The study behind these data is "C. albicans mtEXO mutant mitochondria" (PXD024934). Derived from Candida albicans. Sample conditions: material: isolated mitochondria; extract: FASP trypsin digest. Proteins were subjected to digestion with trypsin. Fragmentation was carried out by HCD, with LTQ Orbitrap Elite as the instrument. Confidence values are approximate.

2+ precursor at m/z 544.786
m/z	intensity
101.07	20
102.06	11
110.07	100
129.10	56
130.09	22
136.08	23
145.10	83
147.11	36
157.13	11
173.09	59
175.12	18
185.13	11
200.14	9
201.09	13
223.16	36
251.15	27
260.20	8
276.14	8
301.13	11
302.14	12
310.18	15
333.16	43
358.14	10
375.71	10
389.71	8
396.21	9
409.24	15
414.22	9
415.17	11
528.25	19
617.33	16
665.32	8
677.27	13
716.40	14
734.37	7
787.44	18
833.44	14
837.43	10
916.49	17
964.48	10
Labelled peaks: 147.11 y1 +K, 260.20 y2 +I, 617.33 y5 +NNE, 716.40 y6 +V, 787.44 y7 +A, 173.09 b2 +TA, 302.14 b3 +E, 129.10 y1-H2O, 130.09 y1-NH3, 145.10 a2, 358.14 int. NNE, 102.06 imm E
Rank 1: TAEAVNNEIK
Certainty: 0.99
Matched intensity: 41%
Cleavages seen: 6 of 9
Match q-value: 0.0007
Organism: Candida albicans
Measured neutral mass: 1087.557 Da